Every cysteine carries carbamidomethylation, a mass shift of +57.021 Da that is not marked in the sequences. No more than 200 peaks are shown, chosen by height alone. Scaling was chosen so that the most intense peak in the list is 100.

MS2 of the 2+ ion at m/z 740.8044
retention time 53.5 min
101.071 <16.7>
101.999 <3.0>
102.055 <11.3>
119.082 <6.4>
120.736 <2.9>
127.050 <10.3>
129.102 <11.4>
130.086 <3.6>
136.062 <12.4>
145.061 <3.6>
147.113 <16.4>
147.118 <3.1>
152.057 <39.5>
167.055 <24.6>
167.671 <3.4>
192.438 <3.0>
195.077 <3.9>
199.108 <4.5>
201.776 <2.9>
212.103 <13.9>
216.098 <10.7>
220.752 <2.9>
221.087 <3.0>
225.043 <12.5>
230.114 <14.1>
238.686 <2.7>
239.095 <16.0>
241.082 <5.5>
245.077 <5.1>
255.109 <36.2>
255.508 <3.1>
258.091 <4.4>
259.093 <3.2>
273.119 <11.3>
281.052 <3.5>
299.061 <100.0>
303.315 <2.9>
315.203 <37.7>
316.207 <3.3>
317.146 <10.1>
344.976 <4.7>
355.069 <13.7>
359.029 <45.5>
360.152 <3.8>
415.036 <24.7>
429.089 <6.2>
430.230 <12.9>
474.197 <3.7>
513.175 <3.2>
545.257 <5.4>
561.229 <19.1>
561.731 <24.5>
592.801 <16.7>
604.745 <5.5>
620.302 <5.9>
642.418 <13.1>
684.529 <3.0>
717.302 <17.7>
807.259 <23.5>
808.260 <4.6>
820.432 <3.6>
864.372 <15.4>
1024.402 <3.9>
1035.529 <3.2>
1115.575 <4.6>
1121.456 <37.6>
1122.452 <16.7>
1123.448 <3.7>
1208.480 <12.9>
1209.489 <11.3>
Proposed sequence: [Carbamyl]-TQSPCFGDDDPAK
Estimated probability: 99%
Also possible: n/a
Mods: carbamylation on the N-terminus
Molecular formula: C60H89N17O25S
Matched intensity: 39%
Bonds covered: 10 of 12
Protein's organism: Homo sapiens
Neutral mass: 1479.594 Da
Order not shown by the fragments: G7-D8, P11-A12
Peak assignments: 147.113 y1+; 315.203 y3+; 430.230 y4+; 545.257 y5+; 717.302 y7+; 864.372 y8+; 1024.402 y9+; 1121.456 y10+; 561.229 y10++; 1208.480 y11+; 604.745 y11++; 145.061 b1+; 273.119 b2+; 360.152 b3+; 129.102 y1-H2O+; 130.086 y1-NH3+; 255.109 b2-H2O+; 101.071 immonium Q; 316.207 y3+ isotope; 561.731 y10++ isotope; 1122.452 y10+ isotope; 1123.448 y10+ 2nd isotope; 1209.489 y11+ isotope

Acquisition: In terms of species, the sample is from Homo sapiens. The sample: method: Q Exactive. Proteins were digested with trypsin. Which fragmentation method? HCD.